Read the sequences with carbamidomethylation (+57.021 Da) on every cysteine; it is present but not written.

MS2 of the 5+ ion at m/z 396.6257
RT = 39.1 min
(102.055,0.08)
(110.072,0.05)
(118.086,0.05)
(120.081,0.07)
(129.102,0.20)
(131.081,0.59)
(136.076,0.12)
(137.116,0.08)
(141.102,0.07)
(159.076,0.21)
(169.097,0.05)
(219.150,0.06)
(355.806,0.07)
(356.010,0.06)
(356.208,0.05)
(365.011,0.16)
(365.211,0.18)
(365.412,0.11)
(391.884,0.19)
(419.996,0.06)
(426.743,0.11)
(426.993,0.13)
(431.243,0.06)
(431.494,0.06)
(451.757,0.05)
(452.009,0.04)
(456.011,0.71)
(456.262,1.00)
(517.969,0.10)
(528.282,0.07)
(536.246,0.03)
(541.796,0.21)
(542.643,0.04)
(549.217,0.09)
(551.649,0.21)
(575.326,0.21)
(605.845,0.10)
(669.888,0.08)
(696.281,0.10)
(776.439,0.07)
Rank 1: SAPATGGVKKPHRYRPGTV (0.90)
Mods: none
Theoretical neutral mass: 1978.0861 Da
Mass error: +3.0 ppm
Bond coverage: 8 of 18
Observed mass: 1978.092 Da
Order not fixed by the main ion series: S1-A2, G6-V8, P11-T18
Fragment annotation:
(102.055,0.08) "none"
(110.072,0.05) "imm(H)"
(118.086,0.05) "y1"
(120.081,0.07) "none"
(129.102,0.20) "none"
(131.081,0.59) "a2"
(136.076,0.12) "imm(Y)"
(137.116,0.08) "none"
(141.102,0.07) "none"
(159.076,0.21) "b2"
(169.097,0.05) "none"
(219.150,0.06) "none"
(355.806,0.07) "none"
(356.010,0.06) "none"
(356.208,0.05) "none"
(365.011,0.16) "y17^5"
(365.211,0.18) "y17^5+i"
(365.412,0.11) "y17^5+2i"
(391.884,0.19) "none"
(419.996,0.06) "none"
(426.743,0.11) "none"
(426.993,0.13) "none"
(431.243,0.06) "none"
(431.494,0.06) "none"
(451.757,0.05) "none"
(452.009,0.04) "none"
(456.011,0.71) "none"
(456.262,1.00) "none"
(517.969,0.10) "y14^3"
(528.282,0.07) "none"
(536.246,0.03) "none"
(541.796,0.21) "y9^2"
(542.643,0.04) "none"
(549.217,0.09) "none"
(551.649,0.21) "y15^3"
(575.326,0.21) "y16^3"
(605.845,0.10) "y10^2"
(669.888,0.08) "y11^2"
(696.281,0.10) "none"
(776.439,0.07) "y14^2"

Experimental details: The material is from Homo sapiens. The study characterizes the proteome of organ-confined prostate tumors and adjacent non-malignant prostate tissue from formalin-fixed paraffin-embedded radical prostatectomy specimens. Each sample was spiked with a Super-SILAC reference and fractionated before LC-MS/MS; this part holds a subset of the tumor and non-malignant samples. The sample: material: prostate tissue (FFPE radical prostatectomy); extract: whole cell protein extract, SAX fractionated; method: Super-SILAC spike-in reference, Q Exactive. Fragmentation was carried out by HCD.